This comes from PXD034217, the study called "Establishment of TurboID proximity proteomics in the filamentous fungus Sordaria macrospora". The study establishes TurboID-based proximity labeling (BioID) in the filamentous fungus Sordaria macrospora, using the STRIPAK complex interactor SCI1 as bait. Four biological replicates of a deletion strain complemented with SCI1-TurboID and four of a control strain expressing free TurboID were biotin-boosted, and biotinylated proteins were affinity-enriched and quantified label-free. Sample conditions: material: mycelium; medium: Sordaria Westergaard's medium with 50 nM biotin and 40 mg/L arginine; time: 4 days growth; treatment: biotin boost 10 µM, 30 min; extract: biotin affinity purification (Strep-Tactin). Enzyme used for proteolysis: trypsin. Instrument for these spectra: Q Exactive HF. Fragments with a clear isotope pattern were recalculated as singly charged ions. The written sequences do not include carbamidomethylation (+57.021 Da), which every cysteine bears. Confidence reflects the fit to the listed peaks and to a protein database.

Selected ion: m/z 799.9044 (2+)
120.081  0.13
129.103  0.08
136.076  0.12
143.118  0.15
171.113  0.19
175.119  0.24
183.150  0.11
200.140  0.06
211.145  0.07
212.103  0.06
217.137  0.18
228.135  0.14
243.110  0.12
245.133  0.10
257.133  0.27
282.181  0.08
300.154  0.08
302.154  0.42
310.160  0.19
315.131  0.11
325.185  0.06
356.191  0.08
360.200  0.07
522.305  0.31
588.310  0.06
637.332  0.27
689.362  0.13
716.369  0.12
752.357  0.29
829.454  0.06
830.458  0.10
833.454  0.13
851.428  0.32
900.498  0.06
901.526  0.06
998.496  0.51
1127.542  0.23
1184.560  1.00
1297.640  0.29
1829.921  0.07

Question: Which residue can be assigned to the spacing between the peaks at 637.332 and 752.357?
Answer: For a gap of 115.025, the match is aspartate (D), with residue mass 115.027.

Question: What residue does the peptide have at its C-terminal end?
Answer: The residue is arginine (R).

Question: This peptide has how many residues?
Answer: It has 14 residues.

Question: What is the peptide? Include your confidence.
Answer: GLMLGEFVDDFTVR
Certainty: high
Competing matches: -

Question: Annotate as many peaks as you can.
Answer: 120.081 imm(F), 143.118 a2, 171.113 b2, 175.119 y1, 217.137 LM-CO internal, 245.133 LM internal, 300.154 LGE internal, 302.154 b3, 522.305 y4, 637.332 y5, 752.357 y6, 851.428 y7, 998.496 y8, 1127.542 y9, 1184.560 y10, 1297.640 y11

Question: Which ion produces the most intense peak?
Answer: The peak at m/z 1184.560 is assigned to y10, which represents the last 10 residues (GEFVDDFTVR), charge 1+.

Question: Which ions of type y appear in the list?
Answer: y1, y4, y5, y6, y7, y8, y9, y10 and y11.

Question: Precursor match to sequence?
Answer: Taking 799.8978 as the calculated m/z, the error equals +8.3 ppm.

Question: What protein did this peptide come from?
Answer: MPN domain-containing protein (SMACR_01502, A0A8S8ZL55), residues 56 to 69.